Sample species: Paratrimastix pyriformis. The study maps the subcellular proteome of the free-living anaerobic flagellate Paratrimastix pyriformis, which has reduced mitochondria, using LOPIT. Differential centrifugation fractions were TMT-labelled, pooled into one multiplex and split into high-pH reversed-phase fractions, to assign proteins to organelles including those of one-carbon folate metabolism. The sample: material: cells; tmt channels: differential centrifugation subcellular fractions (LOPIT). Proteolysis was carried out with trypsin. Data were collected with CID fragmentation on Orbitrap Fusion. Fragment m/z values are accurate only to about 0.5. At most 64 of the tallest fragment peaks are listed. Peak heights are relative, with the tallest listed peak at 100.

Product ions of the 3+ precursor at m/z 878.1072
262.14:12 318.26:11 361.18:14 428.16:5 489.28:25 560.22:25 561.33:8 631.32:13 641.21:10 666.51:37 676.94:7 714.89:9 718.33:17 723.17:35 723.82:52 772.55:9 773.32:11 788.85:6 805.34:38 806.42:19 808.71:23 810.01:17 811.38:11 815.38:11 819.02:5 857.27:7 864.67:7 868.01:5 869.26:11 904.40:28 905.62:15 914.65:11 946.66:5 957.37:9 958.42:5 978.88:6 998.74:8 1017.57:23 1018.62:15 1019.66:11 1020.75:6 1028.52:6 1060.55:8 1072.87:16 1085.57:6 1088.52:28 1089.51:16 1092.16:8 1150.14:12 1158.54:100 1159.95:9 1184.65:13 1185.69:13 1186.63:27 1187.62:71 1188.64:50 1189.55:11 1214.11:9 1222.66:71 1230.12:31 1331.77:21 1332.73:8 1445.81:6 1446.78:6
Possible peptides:
* [Acetyl]-M[Oxidation]QPVYQVIAVNPSQDVSSAAQVSR (secure, 99%)
PTMs: acetylation on the N-terminus and oxidation on M1
Chemical formula: C112H182N32O39S
Calculated mass: 2631.2963 Da
Mass error: +1.3 ppm
Intensity explained: 59%
Cleavages seen: 11 of 23
Protein match: Uncharacterized protein (PAPYR_5337, A0ABQ8UHU9)
Residues: 1-24
Protein's organism: Paratrimastix pyriformis
Order taken from the database: M1-Q2, P3-I8, P12-S17, S23-R24
Peak annotations: 262.14 y2+; 361.18 y3+; 489.28 y4+; 560.22 y5+; 561.33 y5+ iso1; 631.32 y6+; 666.51 y13++; 718.33 y7+; 723.82 y14++; 773.32 y15++; 805.34 b6+ or y8+; 808.71 y16++; 904.40 b7+ or y9+; 914.65 y18++ or b16++; 1017.57 b8+; 1018.62 b8+ iso1; 1072.87 b20++; 1088.52 b9+; 1089.51 b9+ iso1; 1158.54 y22++; 1187.62 b10+; 1188.64 b10+ iso1; 1331.77 y13+; 1332.73 y13+ iso1; 1445.81 y14+; 1446.78 y14+ iso1